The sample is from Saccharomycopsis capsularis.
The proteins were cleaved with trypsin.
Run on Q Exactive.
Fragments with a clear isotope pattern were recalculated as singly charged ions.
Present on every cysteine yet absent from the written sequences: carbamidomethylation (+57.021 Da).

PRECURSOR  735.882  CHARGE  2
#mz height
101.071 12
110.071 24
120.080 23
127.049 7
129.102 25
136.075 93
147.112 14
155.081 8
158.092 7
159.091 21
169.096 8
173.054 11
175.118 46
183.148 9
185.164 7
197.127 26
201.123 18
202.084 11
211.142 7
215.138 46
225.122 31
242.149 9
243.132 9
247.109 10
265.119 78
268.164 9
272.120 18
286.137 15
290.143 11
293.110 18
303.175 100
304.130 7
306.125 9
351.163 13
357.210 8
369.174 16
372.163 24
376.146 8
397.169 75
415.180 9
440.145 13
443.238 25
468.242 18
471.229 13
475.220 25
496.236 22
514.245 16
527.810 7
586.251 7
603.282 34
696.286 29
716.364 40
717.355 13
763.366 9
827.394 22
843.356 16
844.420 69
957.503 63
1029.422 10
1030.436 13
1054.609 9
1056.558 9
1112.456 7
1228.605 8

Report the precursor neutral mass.
Taking the proton mass 1.00728 off the m/z and then multiplying by 2 gives 1469.749 Da.

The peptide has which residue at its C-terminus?
Arginine, symbol R.

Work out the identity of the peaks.
175.118 (y1 +R) | 303.175 (y2 +Q) | 475.220 (y4 +GD) | 603.282 (y5 +Q) | 716.364 (y6 +L) | 844.420 (y7 +Q) | 957.503 (y8 +I) | 243.132 (b2 +EL) | 415.180 (b4 +GD) | 514.245 (b5 +V) | 158.092 (y1-17) | 586.251 (y5-17) | 827.394 (y7-17) | 225.122 (b2-18) | 397.169 (b4-18) | 496.236 (b5-18) | 215.138 (a2) | 173.054 (int. GD) | 242.149 (int. IQ) | 272.120 (int. GDV) | 286.137 (int. LGD) | 101.071 (imm(Q))

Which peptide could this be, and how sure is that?
1) ELGDVIQLQGDQR (0.99)

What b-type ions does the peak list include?
b2, b4 and b5.